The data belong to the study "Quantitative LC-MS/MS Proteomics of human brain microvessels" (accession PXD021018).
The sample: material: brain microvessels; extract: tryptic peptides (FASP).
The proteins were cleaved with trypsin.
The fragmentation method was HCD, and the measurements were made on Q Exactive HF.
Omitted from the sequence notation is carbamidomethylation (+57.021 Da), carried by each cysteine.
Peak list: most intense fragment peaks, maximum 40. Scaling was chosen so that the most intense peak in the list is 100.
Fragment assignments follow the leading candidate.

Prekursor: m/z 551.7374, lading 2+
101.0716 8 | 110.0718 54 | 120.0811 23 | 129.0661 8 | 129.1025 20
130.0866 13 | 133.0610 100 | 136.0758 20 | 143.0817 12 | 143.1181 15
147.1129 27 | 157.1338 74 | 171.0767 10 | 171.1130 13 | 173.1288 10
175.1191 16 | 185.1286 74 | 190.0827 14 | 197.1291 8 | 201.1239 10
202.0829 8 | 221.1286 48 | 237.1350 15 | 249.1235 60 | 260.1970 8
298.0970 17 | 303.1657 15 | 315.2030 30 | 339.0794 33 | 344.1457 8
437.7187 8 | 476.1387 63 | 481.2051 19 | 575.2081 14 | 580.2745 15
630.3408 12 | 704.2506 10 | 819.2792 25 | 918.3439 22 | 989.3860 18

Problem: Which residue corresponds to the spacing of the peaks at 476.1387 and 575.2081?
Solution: With a residue mass of 99.0684, valine (V) matches the gap of 99.0694.

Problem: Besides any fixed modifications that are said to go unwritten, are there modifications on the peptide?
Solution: No, there is none to report.

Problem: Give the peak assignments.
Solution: 110.07 -> imm. H; 157.13 -> a2; 185.13 -> b2; 339.08 -> y2; 344.15 -> int VDE; 476.14 -> y3; 481.21 -> int DEVH; 575.21 -> y4; 704.25 -> y5; 819.28 -> y6; 918.34 -> y7; 989.39 -> y8

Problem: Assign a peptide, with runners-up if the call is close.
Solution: IAVDEVHCC
Conf.: 99%
Runners-up: none found